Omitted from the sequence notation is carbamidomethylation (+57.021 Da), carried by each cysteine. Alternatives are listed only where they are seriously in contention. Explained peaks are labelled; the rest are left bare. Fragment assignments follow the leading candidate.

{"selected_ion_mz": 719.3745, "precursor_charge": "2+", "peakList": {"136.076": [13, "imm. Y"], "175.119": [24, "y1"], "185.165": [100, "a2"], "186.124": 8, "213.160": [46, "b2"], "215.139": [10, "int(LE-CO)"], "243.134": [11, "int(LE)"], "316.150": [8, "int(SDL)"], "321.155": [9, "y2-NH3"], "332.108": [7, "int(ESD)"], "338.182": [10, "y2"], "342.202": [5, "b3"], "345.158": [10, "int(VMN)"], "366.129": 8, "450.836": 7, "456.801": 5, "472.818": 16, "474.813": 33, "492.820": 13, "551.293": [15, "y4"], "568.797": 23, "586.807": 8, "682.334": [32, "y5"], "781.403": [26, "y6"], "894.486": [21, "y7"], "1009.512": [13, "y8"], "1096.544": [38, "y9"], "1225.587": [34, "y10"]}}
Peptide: VLESDLVMNVYR (almost certain)
Molecular formula: C63H104N16O20S | Mass error: +0.8 ppm | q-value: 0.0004 | Precursor neutral mass: 1436.734 Da

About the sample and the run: Sample source (organism): Rattus norvegicus. The sample: method: nanoLC-MS/MS, data-dependent acquisition, label-free. The protease used was trypsin.